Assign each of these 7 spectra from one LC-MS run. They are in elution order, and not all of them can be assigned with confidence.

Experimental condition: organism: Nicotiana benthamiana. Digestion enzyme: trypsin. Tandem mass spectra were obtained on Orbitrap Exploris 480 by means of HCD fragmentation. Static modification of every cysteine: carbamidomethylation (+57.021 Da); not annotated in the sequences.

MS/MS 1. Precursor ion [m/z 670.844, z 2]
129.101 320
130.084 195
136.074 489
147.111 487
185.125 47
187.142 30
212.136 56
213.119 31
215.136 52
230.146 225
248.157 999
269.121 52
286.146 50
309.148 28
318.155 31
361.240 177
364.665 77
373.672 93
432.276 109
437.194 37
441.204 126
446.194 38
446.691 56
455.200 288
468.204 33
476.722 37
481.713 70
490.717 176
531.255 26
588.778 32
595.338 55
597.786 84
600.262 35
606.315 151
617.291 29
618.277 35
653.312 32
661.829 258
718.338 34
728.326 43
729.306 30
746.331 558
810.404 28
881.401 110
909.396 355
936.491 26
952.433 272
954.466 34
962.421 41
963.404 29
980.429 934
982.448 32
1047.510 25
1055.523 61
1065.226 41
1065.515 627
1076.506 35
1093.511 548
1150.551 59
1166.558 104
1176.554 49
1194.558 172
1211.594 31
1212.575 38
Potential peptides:
1. ERTGSSQYAITK | 99%
Assignments: 147.111 (y1) | 248.157 (y2) | 361.240 (y3) | 432.276 (y4) | 595.338 (y5) | 954.466 (y9) | 1055.523 (y10) | 606.315 (y11^2) | 286.146 (b2) | 618.277 (b6) | 746.331 (b7) | 373.672 (b7^2) | 909.396 (b8) | 455.200 (b8^2) | 980.429 (b9) | 490.717 (b9^2) | 1093.511 (b10) | 1194.558 (b11) | 597.786 (b11^2) | 129.101 (y1-H2O) | 130.084 (y1-NH3) | 230.146 (y2-H2O) | 269.121 (b2-NH3) | 600.262 (b6-H2O) | 728.326 (b7-H2O) | 729.306 (b7-NH3) | 364.665 (b7-H2O^2) | 446.194 (b8-H2O^2) | 446.691 (b8-NH3^2) | 962.421 (b9-H2O) | 963.404 (b9-NH3) | 481.713 (b9-H2O^2) | 1176.554 (b11-H2O) | 588.778 (b11-H2O^2) | 718.338 (a7) | 881.401 (a8) | 952.433 (a9) | 1065.515 (a10) | 1166.558 (a11) | 661.829 (parent-H2O^2) | 185.125 (internal-AI) | 187.142 (internal-IT-CO) | 215.136 (internal-IT) | 136.074 (immonium Y)

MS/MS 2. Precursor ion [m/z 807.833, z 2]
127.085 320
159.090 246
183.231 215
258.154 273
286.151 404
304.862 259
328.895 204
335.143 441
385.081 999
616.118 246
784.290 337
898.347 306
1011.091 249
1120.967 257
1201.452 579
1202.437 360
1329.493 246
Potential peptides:
1. VWQSSENGNYDCR | 90%
Assignments: 335.143 (y2) | 784.290 (y6) | 898.347 (y7) | 1201.452 (y10) | 1329.493 (y11) | 286.151 (b2) | 258.154 (a2) | 159.090 (immonium W)

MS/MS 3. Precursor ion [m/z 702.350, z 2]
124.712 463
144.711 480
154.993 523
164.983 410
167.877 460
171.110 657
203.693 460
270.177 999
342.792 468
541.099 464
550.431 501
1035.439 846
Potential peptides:
1. GIVVSCSAGNSGPAK | 60%
2. none of these | 40%
Assignments: 1035.439 (y11) | 171.110 (b2) | 270.177 (b3)

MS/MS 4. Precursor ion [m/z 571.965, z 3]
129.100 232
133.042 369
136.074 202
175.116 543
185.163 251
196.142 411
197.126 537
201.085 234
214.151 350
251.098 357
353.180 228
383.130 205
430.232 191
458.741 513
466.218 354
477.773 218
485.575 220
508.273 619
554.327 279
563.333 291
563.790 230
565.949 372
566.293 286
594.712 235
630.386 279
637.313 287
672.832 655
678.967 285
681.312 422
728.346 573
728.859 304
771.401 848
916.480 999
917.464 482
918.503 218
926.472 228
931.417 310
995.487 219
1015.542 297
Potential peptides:
1. QLQAEEVGGGDKEVVR | 90%
Assignments: 175.116 (y1) | 630.386 (y5) | 430.232 (y8^2) | 916.480 (y9) | 458.741 (y9^2) | 1015.542 (y10) | 508.273 (y10^2) | 637.313 (y12^2) | 672.832 (y13^2) | 563.790 (y11-H2O^2) | 728.346 (y14-NH3^2) | 353.180 (b3-NH3) | 681.312 (b6-H2O) | 214.151 (a2) | 565.949 (parent-H2O^3) | 201.085 (internal-AE)

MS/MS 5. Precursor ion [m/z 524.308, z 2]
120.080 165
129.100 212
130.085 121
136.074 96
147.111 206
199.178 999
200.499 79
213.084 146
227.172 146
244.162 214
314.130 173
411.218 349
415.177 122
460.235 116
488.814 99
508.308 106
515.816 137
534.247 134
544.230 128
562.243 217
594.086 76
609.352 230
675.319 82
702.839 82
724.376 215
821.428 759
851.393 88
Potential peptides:
1. IIPDTTFIK | 99%
Assignments: 147.111 (y1) | 508.308 (y4) | 609.352 (y5) | 724.376 (y6) | 821.428 (y7) | 411.218 (y7^2) | 227.172 (b2) | 129.100 (y1-H2O) | 130.085 (y1-NH3) | 199.178 (a2) | 213.084 (internal-PD) | 314.130 (internal-PDT) | 415.177 (internal-PDTT) | 562.243 (internal-PDTTF) | 120.080 (immonium F)

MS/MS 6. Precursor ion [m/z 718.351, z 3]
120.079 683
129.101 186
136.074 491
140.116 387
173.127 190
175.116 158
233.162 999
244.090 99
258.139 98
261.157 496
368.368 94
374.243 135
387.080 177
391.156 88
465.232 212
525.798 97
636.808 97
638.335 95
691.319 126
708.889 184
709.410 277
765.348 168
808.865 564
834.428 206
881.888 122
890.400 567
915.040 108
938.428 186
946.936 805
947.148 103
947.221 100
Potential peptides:
1. FIIYSEEVQDAFEHNRR | 90%
Assignments: 175.116 (y1) | 465.232 (y7^2) | 765.348 (y12^2) | 808.865 (y13^2) | 890.400 (y14^2) | 946.936 (y15^2) | 261.157 (b2) | 374.243 (b3) | 881.888 (y14-NH3^2) | 938.428 (y15-NH3^2) | 233.162 (a2) | 244.090 (internal-QD) | 120.079 (immonium F) | 136.074 (immonium Y)

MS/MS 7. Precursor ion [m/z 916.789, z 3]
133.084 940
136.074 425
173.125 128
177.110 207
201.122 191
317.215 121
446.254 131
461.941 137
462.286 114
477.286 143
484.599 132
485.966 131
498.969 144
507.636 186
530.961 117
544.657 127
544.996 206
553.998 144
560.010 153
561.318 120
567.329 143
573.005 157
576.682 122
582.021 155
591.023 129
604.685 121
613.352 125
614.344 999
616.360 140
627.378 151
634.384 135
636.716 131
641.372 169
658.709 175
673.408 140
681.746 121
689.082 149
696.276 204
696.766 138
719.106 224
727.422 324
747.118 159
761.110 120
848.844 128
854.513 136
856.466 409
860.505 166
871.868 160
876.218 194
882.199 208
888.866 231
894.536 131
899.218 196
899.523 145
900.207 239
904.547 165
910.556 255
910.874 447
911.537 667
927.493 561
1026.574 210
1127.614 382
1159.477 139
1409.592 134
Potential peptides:
1. NDDEDAKEELYSLVTVAEIPAEGLK | 90%
Assignments: 317.215 (y3) | 446.254 (y4) | 614.344 (y6) | 727.422 (y7) | 856.466 (y8) | 927.493 (y9) | 1026.574 (y10) | 1127.614 (y11) | 1159.477 (b10) | 696.276 (b12-H2O^2) | 696.766 (b12-NH3^2) | 136.074 (immonium Y)